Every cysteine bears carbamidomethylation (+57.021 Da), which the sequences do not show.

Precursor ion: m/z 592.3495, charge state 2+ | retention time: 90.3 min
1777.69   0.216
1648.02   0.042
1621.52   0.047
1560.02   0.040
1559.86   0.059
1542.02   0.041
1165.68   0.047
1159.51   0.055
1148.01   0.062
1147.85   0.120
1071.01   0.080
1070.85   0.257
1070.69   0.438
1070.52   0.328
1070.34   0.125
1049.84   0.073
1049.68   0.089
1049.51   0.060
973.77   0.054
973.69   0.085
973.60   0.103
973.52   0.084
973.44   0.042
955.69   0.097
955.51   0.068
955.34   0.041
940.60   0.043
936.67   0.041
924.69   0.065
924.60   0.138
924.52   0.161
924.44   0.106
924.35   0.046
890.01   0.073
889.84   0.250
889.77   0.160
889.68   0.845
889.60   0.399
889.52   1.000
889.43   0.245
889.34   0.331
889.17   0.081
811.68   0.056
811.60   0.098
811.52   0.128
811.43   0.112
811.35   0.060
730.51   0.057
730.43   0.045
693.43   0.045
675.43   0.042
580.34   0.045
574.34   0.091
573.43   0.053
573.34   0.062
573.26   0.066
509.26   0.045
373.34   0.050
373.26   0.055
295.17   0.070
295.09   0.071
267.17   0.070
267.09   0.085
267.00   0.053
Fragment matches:
373.26	y3
730.51	y6
973.60	y9
1070.69	y10
811.52	b8
924.52	b9
955.69	y9-18
Peptide candidates:
- LPSGVDIEIKL (low, 55%)
Precursor neutral mass: 1182.684 Da

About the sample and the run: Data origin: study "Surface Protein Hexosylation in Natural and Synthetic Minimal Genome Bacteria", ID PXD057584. The study covers Mycoplasmoides genitalium G37 and Mycoplasma mycoides subsp. capri str. GM12. Recorded for this sample: strain: JCVI-Syn3A; material: membrane-enriched cell fraction; genotype: synthetic minimal genome; medium: SP4 medium with 3 mg/mL maltose; time: stationary phase; extract: trypsin/Lys-C digest, C18 cleanup. enzyme=trypsin. Spectra from LTQ Orbitrap Velos Pro. Fragments were measured at unit resolution, so match them within 0.5 m/z.